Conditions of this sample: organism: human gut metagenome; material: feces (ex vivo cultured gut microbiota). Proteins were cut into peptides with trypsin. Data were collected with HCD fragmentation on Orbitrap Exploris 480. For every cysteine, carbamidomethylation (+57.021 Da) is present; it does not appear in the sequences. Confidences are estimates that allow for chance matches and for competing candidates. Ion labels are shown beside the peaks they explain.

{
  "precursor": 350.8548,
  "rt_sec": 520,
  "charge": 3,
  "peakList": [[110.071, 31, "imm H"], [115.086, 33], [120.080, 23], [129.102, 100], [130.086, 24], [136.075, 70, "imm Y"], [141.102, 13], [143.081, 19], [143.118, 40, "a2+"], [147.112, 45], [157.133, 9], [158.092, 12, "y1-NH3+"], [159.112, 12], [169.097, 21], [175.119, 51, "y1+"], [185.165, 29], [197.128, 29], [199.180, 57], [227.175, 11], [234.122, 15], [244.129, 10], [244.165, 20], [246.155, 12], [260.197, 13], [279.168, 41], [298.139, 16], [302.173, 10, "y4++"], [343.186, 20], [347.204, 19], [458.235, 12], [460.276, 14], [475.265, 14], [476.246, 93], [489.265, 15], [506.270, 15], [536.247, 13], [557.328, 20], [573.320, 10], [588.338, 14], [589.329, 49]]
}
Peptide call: AVYNHYKR
Match probability: 25%
Other candidates: KDFPESSLK (10%); something else (65%)
Observed mass: 1049.543 Da